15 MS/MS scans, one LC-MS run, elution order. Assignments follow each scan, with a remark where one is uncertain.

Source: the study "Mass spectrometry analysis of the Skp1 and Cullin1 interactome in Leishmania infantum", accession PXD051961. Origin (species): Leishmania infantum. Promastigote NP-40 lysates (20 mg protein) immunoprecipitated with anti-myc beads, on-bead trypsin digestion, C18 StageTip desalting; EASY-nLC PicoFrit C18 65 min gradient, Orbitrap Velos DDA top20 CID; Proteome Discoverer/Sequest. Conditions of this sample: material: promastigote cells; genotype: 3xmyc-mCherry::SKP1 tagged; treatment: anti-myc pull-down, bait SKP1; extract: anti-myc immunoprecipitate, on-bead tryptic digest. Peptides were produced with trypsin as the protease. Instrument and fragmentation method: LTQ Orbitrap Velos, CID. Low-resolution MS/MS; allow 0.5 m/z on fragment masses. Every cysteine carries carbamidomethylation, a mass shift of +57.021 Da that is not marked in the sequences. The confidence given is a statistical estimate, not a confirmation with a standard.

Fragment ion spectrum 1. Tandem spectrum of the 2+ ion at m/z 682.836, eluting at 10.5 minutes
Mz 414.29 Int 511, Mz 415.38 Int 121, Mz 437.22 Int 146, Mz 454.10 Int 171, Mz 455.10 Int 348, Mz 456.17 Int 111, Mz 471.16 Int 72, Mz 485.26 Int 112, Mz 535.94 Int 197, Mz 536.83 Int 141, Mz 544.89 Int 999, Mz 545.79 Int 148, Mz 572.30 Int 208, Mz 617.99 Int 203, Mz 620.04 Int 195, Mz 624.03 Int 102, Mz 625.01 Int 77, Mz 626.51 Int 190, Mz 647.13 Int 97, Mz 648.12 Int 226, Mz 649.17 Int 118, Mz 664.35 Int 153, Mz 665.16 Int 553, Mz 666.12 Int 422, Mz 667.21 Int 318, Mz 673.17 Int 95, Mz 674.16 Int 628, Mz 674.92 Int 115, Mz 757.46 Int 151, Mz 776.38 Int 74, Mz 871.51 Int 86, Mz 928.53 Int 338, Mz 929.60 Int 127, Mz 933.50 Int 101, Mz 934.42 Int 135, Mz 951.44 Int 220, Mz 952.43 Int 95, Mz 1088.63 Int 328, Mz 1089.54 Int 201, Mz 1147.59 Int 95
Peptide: IYCGNGQSAPVAK
Certainty: 99%
Ion assignments:
414.29	y4
415.38	y4 isotope
437.22	b3
485.26	y5
544.89	y11^2+
572.30	y6
626.51	y12^2+
665.16	b6
674.16	p-H2O^2+
757.46	y8
776.38	b7-NH3
871.51	y9
928.53	y10
929.60	y10 isotope
933.50	b9-H2O
934.42	b9-NH3
951.44	b9
952.43	b9 isotope
1088.63	y11
1089.54	y11 isotope
1147.59	b11

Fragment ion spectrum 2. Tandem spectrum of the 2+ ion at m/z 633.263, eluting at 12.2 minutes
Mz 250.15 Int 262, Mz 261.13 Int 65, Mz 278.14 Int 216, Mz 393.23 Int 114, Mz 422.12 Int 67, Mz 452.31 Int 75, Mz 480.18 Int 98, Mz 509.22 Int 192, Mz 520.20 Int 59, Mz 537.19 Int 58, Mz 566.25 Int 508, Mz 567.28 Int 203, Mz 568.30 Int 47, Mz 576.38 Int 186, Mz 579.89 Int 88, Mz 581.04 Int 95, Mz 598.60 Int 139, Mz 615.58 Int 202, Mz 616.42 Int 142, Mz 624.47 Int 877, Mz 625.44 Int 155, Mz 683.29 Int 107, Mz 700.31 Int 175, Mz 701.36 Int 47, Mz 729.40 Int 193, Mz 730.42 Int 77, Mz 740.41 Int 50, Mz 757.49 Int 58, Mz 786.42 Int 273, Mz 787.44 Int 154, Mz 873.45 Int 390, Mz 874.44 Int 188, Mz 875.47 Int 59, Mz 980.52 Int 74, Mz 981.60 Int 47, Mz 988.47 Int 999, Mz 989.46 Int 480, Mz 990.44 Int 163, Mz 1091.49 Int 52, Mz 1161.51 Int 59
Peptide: NYDSGYGGGGYR
Certainty: 99%
Ion assignments:
250.15	a2
261.13	b2-NH3
278.14	b2
393.23	b3
452.31	y4
480.18	b4
509.22	y5 or a5
520.20	b5-NH3
537.19	b5
566.25	y6
567.28	y6 isotope
576.38	y11^2+
624.47	p-H2O^2+
683.29	b6-NH3
700.31	b6
701.36	b6 isotope
729.40	y7
730.42	y7 isotope
740.41	b7-NH3
757.49	b7
786.42	y8
787.44	y8 isotope
873.45	y9
874.44	y9 isotope
988.47	y10
989.46	y10 isotope
1091.49	b11

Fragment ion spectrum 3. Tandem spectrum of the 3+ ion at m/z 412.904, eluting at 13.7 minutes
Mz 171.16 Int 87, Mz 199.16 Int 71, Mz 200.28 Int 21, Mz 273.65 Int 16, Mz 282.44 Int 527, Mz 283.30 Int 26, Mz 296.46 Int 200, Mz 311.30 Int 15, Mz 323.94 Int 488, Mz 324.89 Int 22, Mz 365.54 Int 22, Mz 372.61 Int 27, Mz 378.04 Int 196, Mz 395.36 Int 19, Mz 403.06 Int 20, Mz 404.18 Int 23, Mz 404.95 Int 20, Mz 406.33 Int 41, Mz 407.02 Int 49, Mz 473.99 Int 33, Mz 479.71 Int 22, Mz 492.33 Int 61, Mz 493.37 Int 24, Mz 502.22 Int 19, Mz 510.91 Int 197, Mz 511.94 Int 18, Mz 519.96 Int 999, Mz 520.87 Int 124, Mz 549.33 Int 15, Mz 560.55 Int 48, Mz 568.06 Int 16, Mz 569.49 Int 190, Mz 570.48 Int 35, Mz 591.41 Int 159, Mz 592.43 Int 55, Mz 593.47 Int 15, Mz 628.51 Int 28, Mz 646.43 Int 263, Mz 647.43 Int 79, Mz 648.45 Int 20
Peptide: VVVHGVPSDVTK
Certainty: 90%
Ion assignments:
171.16	a2
199.16	b2
296.46	b6^2+
323.94	y6^2+
492.33	b5
493.37	b5 isotope
510.91	y10-H2O^2+
519.96	y10^2+
569.49	y11^2+
591.41	b6
592.43	b6 isotope
646.43	y6
647.43	y6 isotope

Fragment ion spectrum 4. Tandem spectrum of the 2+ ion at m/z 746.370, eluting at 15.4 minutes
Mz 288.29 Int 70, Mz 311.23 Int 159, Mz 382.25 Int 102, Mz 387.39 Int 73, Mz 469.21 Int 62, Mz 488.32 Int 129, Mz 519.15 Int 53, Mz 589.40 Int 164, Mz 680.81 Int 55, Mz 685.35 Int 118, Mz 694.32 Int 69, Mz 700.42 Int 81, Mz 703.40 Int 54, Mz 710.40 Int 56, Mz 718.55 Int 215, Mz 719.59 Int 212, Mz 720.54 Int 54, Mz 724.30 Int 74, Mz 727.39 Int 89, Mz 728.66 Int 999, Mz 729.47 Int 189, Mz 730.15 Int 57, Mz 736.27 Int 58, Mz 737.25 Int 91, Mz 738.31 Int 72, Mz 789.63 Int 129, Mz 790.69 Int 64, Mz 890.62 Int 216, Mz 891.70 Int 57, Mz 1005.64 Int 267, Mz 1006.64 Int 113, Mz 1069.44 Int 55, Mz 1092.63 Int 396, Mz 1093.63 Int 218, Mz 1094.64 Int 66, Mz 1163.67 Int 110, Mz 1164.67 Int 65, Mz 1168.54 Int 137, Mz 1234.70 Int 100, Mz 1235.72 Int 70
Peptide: EQAASDTAETTVLR
Certainty: 99%
Ion assignments:
288.29	y2
311.23	b3-H2O
382.25	b4-H2O
387.39	y3
469.21	b5-H2O
488.32	y4
589.40	y5
685.35	b7-H2O
700.42	y6-H2O
703.40	b7
718.55	y6
737.25	p-H2O^2+
789.63	y7
790.69	y7 isotope
890.62	y8
891.70	y8 isotope
1005.64	y9
1006.64	y9 isotope
1092.63	y10
1093.63	y10 isotope
1163.67	y11
1164.67	y11 isotope
1234.70	y12
1235.72	y12 isotope

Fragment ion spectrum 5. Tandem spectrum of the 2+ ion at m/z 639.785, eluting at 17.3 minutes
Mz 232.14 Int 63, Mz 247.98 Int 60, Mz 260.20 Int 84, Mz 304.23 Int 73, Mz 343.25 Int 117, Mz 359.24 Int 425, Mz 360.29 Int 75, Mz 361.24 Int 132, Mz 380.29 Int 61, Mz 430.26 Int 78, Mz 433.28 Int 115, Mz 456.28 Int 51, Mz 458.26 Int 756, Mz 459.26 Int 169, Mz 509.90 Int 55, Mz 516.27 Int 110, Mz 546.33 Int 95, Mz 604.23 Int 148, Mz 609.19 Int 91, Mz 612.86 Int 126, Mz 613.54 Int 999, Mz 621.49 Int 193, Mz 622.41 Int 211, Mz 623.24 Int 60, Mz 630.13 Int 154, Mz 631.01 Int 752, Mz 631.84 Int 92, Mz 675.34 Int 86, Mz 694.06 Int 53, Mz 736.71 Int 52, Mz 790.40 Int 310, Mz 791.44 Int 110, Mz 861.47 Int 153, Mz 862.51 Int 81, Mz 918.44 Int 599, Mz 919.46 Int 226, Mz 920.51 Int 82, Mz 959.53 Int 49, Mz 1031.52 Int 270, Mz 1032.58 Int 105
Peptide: CSLGADELEER
Certainty: 99%
Ion assignments:
247.98	b2
304.23	y2
343.25	b3-H2O
361.24	b3
433.28	y3
516.27	y9^2+
546.33	y4
604.23	b6
631.01	p-H2O^2+
675.34	y5
790.40	y6
791.44	y6 isotope
861.47	y7
862.51	y7 isotope
918.44	y8
919.46	y8 isotope
1031.52	y9
1032.58	y9 isotope

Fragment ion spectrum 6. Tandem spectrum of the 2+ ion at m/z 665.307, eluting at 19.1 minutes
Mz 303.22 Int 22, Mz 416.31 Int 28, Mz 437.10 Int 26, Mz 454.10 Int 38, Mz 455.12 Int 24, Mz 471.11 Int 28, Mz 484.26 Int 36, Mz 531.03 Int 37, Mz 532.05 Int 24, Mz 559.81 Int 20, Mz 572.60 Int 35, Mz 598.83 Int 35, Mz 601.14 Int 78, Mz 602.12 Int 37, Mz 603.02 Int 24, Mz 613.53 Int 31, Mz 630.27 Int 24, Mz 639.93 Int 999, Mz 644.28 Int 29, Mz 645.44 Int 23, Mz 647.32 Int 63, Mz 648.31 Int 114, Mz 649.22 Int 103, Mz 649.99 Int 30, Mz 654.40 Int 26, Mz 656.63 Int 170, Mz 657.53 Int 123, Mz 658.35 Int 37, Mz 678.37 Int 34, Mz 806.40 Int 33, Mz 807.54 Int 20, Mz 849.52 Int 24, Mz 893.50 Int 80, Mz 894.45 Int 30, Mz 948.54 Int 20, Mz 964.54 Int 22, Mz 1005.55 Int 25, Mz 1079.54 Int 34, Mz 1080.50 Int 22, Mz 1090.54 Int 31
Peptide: YSDASQDFLQR
Certainty: 90%
Ion assignments:
303.22	y2
416.31	y3
437.10	b4
656.63	p-H2O^2+
678.37	y5
806.40	y6
807.54	y6 isotope
893.50	y7
894.45	y7 isotope
964.54	y8
1079.54	y9
1080.50	y9 isotope

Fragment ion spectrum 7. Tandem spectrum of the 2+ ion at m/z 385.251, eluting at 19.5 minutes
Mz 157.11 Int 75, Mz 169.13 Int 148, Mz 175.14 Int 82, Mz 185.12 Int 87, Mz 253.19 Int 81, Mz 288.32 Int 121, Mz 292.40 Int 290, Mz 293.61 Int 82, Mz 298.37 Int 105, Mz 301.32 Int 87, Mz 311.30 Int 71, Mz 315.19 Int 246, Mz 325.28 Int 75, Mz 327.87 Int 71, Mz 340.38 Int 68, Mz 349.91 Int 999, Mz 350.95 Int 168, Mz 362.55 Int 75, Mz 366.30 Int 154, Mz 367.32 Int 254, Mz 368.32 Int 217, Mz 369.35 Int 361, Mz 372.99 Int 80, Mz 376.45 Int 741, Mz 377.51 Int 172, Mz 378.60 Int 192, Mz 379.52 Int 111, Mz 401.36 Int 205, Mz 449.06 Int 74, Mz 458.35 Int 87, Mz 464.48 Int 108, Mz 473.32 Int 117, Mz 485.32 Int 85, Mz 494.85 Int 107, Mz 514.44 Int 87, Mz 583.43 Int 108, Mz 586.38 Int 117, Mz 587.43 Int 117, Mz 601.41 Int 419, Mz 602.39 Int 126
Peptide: APSLLLR
Certainty: 99%
Ion assignments:
157.11	y1-H2O
169.13	b2
175.14	y1
288.32	y2
301.32	y5^2+
349.91	y6^2+
369.35	b4
376.45	p-H2O^2+
401.36	y3
514.44	y4
583.43	y5-H2O
601.41	y5
602.39	y5 isotope

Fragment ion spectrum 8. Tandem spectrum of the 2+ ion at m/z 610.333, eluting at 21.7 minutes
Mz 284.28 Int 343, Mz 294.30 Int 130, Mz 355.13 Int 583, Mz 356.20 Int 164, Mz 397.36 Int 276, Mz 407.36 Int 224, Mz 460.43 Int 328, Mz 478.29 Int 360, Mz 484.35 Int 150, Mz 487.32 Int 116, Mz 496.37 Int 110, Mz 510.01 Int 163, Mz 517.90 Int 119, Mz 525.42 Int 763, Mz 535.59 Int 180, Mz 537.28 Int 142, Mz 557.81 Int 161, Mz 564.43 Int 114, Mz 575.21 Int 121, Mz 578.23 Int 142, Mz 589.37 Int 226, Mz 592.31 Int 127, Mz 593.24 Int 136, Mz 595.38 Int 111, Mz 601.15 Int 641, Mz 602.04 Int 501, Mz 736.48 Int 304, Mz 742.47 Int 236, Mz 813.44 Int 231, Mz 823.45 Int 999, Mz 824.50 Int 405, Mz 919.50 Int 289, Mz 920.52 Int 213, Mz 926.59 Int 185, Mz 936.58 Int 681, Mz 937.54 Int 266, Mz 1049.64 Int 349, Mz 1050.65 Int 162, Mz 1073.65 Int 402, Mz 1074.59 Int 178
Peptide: AVIISEEALM(+15.99)K
Certainty: 99%
Ion assignments:
284.28	b3
294.30	y2
397.36	b4
407.36	y3
460.43	y4-H2O
478.29	y4
484.35	b5
525.42	y9^2+
589.37	y5-H2O
595.38	b6-H2O
601.15	p-H2O^2+
736.48	y6
742.47	b7
813.44	b8
823.45	y7
824.50	y7 isotope
919.50	y8-NH3
920.52	y8-NH3 isotope
926.59	b9
936.58	y8
937.54	y8 isotope
1049.64	y9
1050.65	y9 isotope
1073.65	b10
1074.59	b10 isotope

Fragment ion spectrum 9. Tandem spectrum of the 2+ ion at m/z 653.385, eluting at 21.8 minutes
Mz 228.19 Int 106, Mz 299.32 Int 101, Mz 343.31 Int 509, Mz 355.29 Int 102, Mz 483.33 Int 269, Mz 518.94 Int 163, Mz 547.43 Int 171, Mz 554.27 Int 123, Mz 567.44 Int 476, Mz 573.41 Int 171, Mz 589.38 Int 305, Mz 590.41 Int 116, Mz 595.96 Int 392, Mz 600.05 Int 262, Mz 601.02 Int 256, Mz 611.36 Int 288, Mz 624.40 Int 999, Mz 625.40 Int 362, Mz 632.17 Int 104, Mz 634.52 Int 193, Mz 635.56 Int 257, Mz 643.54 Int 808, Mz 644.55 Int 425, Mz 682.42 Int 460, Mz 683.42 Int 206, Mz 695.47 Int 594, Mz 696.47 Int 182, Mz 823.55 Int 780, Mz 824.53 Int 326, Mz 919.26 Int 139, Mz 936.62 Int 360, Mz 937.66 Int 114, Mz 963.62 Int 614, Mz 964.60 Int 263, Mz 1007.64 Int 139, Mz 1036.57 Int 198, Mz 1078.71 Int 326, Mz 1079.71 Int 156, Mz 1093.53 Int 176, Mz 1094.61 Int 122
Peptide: VQAAIQAPALPAR
Certainty: 99%
Ion assignments:
228.19	b2
299.32	b3
343.31	y3
483.33	b5
611.36	b6
624.40	y6
625.40	y6 isotope
682.42	b7
683.42	b7 isotope
695.47	y7
696.47	y7 isotope
823.55	y8
824.53	y8 isotope
936.62	y9
937.66	y9 isotope
963.62	b10
964.60	b10 isotope
1007.64	y10
1078.71	y11
1079.71	y11 isotope

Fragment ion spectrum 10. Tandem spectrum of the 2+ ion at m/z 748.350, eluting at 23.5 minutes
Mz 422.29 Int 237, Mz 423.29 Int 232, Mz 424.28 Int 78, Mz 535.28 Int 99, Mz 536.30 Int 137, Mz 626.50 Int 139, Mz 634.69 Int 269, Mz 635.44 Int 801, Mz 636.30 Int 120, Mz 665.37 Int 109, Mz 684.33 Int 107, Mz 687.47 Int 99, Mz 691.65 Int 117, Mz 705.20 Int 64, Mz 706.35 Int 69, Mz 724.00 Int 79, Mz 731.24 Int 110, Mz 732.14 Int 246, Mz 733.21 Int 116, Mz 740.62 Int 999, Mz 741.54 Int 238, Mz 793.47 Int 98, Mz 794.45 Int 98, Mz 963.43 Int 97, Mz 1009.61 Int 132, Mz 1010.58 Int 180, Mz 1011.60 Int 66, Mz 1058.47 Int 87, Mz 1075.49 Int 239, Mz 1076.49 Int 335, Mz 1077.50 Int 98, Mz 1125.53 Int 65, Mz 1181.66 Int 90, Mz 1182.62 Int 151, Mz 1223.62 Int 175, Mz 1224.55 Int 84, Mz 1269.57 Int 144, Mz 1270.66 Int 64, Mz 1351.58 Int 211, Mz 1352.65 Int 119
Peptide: DLSGDSEQELFQK
Certainty: 90%
Ion assignments:
422.29	y3
535.28	y4

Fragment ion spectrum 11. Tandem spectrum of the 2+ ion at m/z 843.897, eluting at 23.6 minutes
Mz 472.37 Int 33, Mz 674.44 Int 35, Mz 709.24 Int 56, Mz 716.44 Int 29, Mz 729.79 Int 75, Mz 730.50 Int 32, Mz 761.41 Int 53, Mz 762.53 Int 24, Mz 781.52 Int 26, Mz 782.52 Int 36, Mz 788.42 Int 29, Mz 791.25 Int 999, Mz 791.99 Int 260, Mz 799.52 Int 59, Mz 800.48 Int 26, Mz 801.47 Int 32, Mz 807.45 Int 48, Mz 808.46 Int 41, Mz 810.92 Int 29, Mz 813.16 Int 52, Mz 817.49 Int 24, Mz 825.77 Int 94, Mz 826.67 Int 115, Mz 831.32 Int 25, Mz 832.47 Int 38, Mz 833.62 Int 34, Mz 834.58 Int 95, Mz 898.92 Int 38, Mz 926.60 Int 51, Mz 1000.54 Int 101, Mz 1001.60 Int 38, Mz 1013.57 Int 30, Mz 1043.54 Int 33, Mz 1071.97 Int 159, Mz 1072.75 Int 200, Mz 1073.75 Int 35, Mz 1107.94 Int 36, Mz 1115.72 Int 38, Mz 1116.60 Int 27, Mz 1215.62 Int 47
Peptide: DIVDEDPAASSDPLSR
Certainty: 90%
Ion assignments:
472.37	y4
674.44	y6
761.41	y7
762.53	y7 isotope
832.47	y8
926.60	b9
1000.54	y10
1001.60	y10 isotope
1013.57	b10
1115.72	y11
1116.60	y11 isotope
1215.62	b12

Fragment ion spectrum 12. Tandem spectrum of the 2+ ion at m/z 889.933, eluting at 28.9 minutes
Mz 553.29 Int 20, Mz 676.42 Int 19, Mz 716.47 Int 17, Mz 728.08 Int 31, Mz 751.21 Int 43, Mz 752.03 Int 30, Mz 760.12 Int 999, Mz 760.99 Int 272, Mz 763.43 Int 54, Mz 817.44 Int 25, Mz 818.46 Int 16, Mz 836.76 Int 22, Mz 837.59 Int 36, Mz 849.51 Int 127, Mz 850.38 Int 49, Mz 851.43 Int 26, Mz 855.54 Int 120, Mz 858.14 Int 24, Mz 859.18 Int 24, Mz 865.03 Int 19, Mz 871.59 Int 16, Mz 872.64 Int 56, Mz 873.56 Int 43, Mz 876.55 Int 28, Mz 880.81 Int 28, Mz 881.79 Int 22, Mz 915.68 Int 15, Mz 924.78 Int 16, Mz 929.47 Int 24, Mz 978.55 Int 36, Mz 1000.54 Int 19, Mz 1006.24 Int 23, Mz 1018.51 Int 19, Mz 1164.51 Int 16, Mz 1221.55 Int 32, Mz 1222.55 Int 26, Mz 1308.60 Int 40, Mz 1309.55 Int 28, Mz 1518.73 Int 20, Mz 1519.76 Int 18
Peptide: FIPISGWQGDNM(+15.99)IER
Certainty: 90%
Ion assignments:
760.12	y13^2+
929.47	b8
978.55	y8
1221.55	y10
1222.55	y10 isotope
1308.60	y11
1309.55	y11 isotope
1518.73	y13
1519.76	y13 isotope

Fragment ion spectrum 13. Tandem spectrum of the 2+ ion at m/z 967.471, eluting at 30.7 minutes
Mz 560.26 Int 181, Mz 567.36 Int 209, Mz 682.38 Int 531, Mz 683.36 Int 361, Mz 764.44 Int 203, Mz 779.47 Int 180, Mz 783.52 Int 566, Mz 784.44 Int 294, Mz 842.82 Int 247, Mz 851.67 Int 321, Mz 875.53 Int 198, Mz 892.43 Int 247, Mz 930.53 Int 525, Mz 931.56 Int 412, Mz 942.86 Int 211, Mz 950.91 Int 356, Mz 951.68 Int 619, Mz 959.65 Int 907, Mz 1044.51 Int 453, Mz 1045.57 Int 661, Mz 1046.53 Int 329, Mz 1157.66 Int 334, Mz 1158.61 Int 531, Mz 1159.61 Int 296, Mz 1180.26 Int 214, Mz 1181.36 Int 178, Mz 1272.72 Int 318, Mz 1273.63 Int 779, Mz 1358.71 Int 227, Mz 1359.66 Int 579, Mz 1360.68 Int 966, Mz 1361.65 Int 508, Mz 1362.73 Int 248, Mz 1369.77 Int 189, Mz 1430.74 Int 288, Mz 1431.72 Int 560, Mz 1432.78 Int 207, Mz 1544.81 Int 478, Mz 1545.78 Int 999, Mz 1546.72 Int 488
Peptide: YAGVNASDLNFTNGSYLK
Certainty: 60%
Ion assignments:
567.36	y5
764.44	y7-H2O
1358.71	y12

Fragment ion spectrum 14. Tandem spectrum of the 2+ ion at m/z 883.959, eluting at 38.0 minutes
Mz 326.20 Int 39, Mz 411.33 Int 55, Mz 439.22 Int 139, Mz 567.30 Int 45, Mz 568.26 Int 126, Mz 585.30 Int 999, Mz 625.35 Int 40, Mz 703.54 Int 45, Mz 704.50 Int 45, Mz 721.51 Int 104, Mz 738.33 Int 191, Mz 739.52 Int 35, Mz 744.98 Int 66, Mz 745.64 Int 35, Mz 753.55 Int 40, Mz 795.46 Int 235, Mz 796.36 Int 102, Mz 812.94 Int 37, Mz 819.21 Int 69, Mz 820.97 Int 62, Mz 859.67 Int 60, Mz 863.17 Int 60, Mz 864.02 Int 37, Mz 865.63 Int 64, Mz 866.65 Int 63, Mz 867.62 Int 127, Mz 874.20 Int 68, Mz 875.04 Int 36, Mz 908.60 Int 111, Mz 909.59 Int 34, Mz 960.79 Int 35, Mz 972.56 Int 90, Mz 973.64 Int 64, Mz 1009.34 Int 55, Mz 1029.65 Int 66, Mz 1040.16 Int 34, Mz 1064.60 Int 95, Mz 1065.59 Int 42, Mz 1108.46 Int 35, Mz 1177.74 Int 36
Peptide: DYPTLLGVIGPYSDTR
Certainty: 90%
Ion assignments:
703.54	b6
721.51	y6-NH3
738.33	y6
739.52	y6 isotope
744.98	y14^2+
795.46	y7
796.36	y7 isotope
859.67	b8
908.60	y8
909.59	y8 isotope
972.56	b9
973.64	b9 isotope
1029.65	b10
1064.60	y10
1065.59	y10 isotope
1177.74	y11

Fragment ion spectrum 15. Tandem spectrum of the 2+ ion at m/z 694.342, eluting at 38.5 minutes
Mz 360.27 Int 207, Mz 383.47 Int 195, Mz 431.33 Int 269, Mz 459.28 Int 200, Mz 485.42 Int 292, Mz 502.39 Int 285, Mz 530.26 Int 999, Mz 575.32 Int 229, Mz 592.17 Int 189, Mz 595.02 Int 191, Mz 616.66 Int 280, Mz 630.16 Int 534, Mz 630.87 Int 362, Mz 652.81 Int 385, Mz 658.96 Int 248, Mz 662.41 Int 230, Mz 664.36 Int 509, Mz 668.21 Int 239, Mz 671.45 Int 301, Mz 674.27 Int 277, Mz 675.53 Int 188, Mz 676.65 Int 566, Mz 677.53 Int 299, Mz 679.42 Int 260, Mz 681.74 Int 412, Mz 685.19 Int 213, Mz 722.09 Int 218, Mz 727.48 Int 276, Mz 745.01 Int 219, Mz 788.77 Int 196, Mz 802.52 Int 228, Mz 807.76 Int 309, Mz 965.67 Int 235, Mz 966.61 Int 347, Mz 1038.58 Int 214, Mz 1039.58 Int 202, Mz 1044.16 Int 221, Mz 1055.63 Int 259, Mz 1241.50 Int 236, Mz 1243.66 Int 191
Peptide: GAFM(+15.99)YLNELWK
Certainty: 99%
Ion assignments:
575.32	y4
630.16	y9^2+
802.52	y6
965.67	y7
1038.58	b9-NH3
1055.63	b9
1241.50	b10